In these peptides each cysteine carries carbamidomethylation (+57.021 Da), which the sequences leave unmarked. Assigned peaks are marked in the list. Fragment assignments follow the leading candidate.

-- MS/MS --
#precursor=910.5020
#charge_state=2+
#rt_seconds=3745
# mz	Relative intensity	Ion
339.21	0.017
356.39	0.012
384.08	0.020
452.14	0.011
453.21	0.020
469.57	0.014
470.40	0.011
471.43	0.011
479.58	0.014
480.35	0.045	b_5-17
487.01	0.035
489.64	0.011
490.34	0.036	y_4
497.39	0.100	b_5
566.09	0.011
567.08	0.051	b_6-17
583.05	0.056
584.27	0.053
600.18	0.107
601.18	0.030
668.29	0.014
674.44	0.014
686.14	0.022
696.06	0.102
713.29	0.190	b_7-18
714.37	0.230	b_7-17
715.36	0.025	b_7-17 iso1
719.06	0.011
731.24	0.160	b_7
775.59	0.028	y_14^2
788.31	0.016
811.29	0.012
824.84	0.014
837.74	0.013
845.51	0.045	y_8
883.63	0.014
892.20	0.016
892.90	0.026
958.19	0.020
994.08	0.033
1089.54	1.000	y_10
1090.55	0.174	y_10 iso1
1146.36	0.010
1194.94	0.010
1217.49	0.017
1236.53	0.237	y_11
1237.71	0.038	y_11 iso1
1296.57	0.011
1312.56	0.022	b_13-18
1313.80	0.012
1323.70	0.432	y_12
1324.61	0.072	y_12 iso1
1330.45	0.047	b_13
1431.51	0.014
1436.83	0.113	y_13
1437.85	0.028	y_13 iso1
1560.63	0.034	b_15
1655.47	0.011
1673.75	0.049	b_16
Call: GNVLISFPFGNAITELK - high, 99%
Chemical formula: C85H134N20O24 | Precursor error: +0.8 ppm | Matched intensity: 79% | Bonds covered: 9 of 16 | Order taken from the database: G1-V3, P8-F9, G10-I13, T14-E15

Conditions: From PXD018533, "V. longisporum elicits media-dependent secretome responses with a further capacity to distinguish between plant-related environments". The biological source of the sample is Verticillium longisporum. Sample conditions: strain: Vl43; material: culture supernatant (exoproteome); medium: simulated xylem medium; time: 4 days in test medium after 4 days pre-culture. For digestion, trypsin was used. Instrument: LTQ Orbitrap Velos, CID. The fragment scans are low resolution (about ±0.5 m/z).